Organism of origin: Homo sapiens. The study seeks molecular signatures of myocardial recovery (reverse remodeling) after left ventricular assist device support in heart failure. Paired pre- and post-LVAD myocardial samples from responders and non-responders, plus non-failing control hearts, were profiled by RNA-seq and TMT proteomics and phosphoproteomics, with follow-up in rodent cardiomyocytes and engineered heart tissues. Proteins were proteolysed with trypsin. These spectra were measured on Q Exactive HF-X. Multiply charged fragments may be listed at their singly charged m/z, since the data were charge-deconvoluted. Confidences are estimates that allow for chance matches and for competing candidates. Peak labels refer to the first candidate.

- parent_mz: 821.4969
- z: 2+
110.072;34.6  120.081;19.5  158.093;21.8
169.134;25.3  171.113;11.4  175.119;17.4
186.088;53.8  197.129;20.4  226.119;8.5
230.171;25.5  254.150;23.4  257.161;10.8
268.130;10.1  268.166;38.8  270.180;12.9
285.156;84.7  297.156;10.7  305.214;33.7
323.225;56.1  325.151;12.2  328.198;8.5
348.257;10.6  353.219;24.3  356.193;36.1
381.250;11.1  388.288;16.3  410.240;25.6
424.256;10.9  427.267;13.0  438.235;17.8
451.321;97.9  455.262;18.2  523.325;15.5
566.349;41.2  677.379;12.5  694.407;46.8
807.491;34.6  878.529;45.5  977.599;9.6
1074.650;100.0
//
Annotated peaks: y1 at 451.321 | y2 at 566.349 | y3 at 694.407 | y4 at 807.491 | y5 at 878.529 | y6 at 977.599 | y7 at 1074.650 | b2 at 186.088 | b3 at 285.156 | b5 at 455.262 | y3-NH3 at 677.379 | b3-NH3 at 268.130 | b5-NH3 at 438.235 | a2 at 158.093 | a3 at 257.161 | a5 at 427.267 | internal PV-CO at 169.134 | internal AV at 171.113 | internal PV at 197.129 | internal GLP at 268.166 | internal VLG at 270.180 | internal LGLP at 381.250 | tag ion at 305.214
Possible identities:
1. NAVLGLPVALQDK(tmtpro) (confidence 99%)
Modified residues: a TMTpro tag on K13 | Molecular formula: C68[13C]7H129N17[15N]2O21 | Calculated monoisotopic mass: 1640.9786 Da | Error: +0.4 ppm | Explained intensity: 68% | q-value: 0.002 | Protein's organism: Homo sapiens | Residues the ladder does not order: N1-A2, L4-G5